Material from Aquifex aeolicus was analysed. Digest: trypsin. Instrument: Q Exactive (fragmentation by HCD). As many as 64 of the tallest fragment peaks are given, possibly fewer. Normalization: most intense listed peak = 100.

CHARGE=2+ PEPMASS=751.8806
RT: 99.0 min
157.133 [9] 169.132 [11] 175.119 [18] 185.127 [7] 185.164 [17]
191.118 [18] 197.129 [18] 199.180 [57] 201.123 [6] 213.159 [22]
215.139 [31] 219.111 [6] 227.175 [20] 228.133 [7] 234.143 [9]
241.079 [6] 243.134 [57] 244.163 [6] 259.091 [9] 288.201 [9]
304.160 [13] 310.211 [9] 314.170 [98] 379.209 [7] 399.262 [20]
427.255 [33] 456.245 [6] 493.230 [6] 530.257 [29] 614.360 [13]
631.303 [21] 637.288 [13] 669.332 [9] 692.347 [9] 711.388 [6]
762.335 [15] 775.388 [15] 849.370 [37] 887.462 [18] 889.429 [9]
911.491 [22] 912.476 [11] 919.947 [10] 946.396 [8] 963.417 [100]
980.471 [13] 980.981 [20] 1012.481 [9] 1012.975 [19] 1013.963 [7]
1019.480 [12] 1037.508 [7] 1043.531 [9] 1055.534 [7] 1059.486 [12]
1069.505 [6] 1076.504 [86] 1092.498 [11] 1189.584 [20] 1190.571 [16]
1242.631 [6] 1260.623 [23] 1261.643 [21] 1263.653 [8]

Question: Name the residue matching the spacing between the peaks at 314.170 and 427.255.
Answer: Peak-to-peak difference 113.085; matches leucine or isoleucine (L/I), residue mass 113.084.

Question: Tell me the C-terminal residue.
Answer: R, arginine.

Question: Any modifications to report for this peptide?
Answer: No, none to report.

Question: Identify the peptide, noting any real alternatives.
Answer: IEAIINSMTPEER - 0.99

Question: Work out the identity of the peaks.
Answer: y1 +R 175.12 | y2 +E 304.16 | y4 +PE 530.26 | y5 +T 631.30 | y7 +SM 849.37 | y8 +N 963.42 | y9 +I 1076.50 | y10 +I 1189.58 | y11 +A 1260.62 | b2 +IE 243.13 | b3 +A 314.17 | b4 +I 427.26 | y8-17 946.40 | a2 215.14 | a4 399.26 | int. AI-28 157.13 | int. AI 185.13 | int. II-28 199.18 | int. II 227.18 | int. IN 228.13 | int. EE-18 241.08 | int. EE 259.09

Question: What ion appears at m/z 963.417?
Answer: Ion y8 is the peak at m/z 963.417: the last 8 residues (NSMTPEER), charge 1+.

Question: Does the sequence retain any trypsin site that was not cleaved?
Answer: No site was missed.

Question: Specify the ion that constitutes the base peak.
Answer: mz=963.417; ion=y8; description=the last 8 residues (NSMTPEER), charge 1+